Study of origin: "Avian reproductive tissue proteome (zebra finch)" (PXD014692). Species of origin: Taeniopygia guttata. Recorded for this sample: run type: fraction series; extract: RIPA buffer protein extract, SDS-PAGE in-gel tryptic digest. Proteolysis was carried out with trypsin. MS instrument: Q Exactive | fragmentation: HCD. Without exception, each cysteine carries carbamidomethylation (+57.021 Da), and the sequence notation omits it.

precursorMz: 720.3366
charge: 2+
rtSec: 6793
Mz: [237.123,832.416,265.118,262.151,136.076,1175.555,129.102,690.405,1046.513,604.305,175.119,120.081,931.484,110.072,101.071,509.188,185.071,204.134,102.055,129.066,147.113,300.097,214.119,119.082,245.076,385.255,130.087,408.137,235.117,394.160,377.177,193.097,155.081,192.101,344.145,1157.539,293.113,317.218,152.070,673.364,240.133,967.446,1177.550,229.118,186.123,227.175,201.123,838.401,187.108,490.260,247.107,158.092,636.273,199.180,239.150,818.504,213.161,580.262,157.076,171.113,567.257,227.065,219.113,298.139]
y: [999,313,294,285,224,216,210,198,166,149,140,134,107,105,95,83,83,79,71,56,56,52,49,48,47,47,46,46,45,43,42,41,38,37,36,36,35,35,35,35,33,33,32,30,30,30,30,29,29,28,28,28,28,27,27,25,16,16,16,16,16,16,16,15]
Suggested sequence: TYEDVLDNLDSR [99%]
Modified residues: none | Molecular formula: C60H94N16O25 | Monoisotopic mass: 1438.6576 Da | Error: +0.7 ppm | Source protein: Potassium channel tetramerization domain containing 17 (MPST, A0A674GBG0) | Observed mass: 1438.659 Da | Order taken from the database: T1-Y2, L6-D7
Interpreted peaks:
102.055: imm(E)
136.076: imm(Y)
158.092: y1-NH3+
175.119: y1+
201.123: int. LD-CO
213.161: int. VL
227.065: int. ED-H2O
229.118: int. LD
237.123: a2+
245.076: int. ED
247.107: b2-H2O+
262.151: y2+
265.118: b2+
293.113: int. YE
344.145: int. EDV
377.177: y3+
394.160: b3+
408.137: int. YED
490.260: y4+
509.188: b4+
604.305: y5+
832.416: y7+
931.484: y8+
1046.513: y9+
1157.539: y10-H2O+
1175.555: y10+